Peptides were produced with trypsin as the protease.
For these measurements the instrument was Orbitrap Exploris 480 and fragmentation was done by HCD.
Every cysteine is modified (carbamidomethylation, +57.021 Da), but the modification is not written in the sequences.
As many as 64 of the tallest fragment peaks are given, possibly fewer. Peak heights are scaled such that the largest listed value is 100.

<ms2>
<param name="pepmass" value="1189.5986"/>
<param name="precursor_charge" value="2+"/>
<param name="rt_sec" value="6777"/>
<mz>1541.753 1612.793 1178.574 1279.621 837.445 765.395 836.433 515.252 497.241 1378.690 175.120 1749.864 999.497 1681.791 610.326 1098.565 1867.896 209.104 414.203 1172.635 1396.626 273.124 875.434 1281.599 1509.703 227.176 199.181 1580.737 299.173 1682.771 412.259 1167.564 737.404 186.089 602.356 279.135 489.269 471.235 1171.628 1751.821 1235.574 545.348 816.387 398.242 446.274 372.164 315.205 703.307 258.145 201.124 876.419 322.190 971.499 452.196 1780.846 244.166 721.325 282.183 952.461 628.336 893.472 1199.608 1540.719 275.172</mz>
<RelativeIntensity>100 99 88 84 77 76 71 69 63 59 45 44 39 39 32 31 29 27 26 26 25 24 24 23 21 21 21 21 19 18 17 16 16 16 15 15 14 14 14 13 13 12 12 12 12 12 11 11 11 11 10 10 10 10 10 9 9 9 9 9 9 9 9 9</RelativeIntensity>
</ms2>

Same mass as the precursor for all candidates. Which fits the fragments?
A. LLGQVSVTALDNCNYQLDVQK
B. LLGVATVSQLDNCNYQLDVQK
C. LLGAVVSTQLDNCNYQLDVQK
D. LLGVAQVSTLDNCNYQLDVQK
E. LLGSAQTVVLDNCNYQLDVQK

A, sequence LLGQVSVTALDNCNYQLDVQK. Matched fragment ions of the b and y series: 14 for A, 9 for B, 9 for C, 9 for D and 9 for E.

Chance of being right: 0.90
Peak labels:
- y(14), 1681.791
- y(16), 1867.896
- y(11), 1396.626
- y(10), 1281.599
- y(12), 1509.703
- b(2), 227.176
- a(2), 199.181
- y(13), 1580.737
- b(4), 412.259
- y(9), 1167.564
- y(5), 602.356
- y(4), 489.269
- y(2)-NH3, 258.145
- y(15), 1780.846
- y(7), 893.472
- y(2), 275.172